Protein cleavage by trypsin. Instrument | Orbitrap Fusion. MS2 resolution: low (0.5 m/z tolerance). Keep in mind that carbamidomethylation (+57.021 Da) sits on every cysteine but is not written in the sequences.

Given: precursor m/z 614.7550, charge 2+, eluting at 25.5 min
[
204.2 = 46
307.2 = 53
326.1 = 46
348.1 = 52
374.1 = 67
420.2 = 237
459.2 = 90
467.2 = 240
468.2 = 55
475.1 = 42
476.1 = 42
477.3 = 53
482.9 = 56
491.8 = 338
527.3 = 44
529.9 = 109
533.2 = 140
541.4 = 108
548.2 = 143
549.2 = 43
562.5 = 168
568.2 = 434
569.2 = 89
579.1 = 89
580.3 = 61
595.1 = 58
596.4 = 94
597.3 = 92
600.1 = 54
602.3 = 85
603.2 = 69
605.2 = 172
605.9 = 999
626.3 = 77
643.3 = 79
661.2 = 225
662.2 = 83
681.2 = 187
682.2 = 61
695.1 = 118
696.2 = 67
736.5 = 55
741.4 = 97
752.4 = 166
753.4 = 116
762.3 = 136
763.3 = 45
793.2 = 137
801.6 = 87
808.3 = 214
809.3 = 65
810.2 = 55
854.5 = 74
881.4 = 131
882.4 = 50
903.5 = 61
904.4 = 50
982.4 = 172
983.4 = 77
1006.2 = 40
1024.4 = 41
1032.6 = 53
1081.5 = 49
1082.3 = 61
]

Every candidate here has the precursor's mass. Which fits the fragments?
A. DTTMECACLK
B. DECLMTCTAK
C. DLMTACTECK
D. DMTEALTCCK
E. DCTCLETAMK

Final answer: D, DMTEALTCCK.

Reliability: 0.99
Annotation:
y2 307.2
b3 348.1
b4-18 459.2
y3 467.2
y3 13C 468.2
y8^2 491.8
b5 548.2
b5 13C 549.2
y4 568.2
y4 13C 569.2
precursor-18^2 605.9
b6-18 643.3
b6 661.2
b6 13C 662.2
y5 681.2
y5 13C 682.2
y6 752.4
b7 762.3
b7 13C 763.3
y7 881.4
y7 13C 882.4
y8 982.4
y8 13C 983.4
b9 1082.3